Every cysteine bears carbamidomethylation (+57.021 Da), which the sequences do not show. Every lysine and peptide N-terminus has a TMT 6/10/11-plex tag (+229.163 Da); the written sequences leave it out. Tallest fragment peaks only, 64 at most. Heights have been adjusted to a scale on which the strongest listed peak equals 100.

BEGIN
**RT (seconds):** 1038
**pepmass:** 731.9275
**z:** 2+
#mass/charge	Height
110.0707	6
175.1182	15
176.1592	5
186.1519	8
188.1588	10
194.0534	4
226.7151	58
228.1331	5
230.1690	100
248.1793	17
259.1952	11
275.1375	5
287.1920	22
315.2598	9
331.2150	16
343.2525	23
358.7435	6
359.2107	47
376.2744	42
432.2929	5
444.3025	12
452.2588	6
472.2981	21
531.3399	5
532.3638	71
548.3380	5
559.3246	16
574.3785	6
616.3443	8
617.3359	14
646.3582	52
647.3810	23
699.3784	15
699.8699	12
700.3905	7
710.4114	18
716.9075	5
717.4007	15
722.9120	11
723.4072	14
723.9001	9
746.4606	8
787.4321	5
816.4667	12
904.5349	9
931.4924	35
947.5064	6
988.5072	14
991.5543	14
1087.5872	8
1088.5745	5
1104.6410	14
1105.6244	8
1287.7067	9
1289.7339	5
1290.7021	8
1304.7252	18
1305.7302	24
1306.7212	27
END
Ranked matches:
1) EISGTVN(deam)GVK (near certain)
Modifications: deamidation on N7
Theoretical neutral mass: 1461.8445 Da
Observed mass: 1461.840 Da
Order taken from the database: none
Annotated peaks: 230.1690 -> cleaved tag; 331.2150 -> a1; 359.2107 -> b1; 376.2744 -> y1; 444.3025 -> a2; 472.2981 -> b2; 531.3399 -> a3; 532.3638 -> y3; 559.3246 -> b3; 616.3443 -> b4; 647.3810 -> y4; 699.3784 -> b5-H2O; 700.3905 -> b5-H2O isotope; 717.4007 -> b5; 722.9120 -> precursor-H2O++; 723.4072 -> precursor-NH3++; 723.9001 -> precursor-NH3++ isotope; 746.4606 -> y5; 816.4667 -> b6; 904.5349 -> y7; 931.4924 -> b7; 988.5072 -> b8; 991.5543 -> y8; 1087.5872 -> b9; 1088.5745 -> b9 isotope; 1104.6410 -> y9

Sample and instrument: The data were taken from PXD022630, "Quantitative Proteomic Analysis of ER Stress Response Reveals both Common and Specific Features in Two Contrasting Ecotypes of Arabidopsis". organism=Arabidopsis thaliana. Experimental condition: material: whole seedlings. For digestion, trypsin was used. Recorded with HCD fragmentation (instrument: Q Exactive).